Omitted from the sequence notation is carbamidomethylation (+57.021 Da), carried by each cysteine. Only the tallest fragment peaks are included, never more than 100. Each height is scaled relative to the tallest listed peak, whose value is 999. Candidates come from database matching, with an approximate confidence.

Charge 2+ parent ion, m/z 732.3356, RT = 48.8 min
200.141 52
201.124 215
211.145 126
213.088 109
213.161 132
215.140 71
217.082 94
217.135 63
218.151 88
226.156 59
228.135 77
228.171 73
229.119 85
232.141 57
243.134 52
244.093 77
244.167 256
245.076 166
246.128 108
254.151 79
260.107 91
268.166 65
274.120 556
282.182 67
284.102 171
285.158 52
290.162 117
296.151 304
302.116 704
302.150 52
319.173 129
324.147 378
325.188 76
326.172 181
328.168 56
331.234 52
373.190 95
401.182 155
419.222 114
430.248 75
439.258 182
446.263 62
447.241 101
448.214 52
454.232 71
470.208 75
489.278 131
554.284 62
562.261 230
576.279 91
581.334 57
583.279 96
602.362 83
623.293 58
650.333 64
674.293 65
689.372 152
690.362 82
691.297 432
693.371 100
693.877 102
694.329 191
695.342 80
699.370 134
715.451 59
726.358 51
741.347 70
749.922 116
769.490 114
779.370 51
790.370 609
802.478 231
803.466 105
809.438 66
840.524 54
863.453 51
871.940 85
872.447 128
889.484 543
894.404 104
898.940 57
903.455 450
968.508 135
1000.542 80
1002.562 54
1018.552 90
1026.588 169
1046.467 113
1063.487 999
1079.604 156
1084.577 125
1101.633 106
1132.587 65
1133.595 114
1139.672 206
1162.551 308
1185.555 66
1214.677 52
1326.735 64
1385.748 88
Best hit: DWVCLVENESGR
Confidence: very high
Theoretical neutral mass: 1462.6511 Da
Precursor mass error: +3.8 ppm
Matched intensity: 36%
Bonds covered: 9 of 11
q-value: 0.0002
Neutral mass: 1462.657 Da
Order not shown by the fragments: D1-W2, G11-R12
Peak annotations:
  232.141 y(2)
  274.120 a(2)
  284.102 b(2)-H2O
  302.116 b(2)
  302.150 y(3)-NH3
  319.173 y(3)
  373.190 a(3)
  401.182 b(3)
  448.214 y(4)
  562.261 y(5)
  674.293 b(5)
  691.297 y(6)
  790.370 y(7)
  903.455 y(8)
  1046.467 y(9)-NH3
  1063.487 y(9)
  1162.551 y(10)
Likely also present: HWLGEAPLLDIAK/2 at m/z 731.91, with y(2) 218.151, b(2) 324.147, y(3) 331.234, y(4) 446.263, b(5) 623.293, b(6) 694.329, y(8) 840.524, y(10) 1026.588, b(10) 1132.587, y(11) 1139.672

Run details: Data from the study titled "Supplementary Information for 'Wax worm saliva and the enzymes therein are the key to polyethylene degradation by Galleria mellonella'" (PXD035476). Species sampled: Galleria mellonella. Sample details: material: saliva; time: larva; medium: beeswax. Protease: trypsin. The spectra were recorded on Q Exactive HF.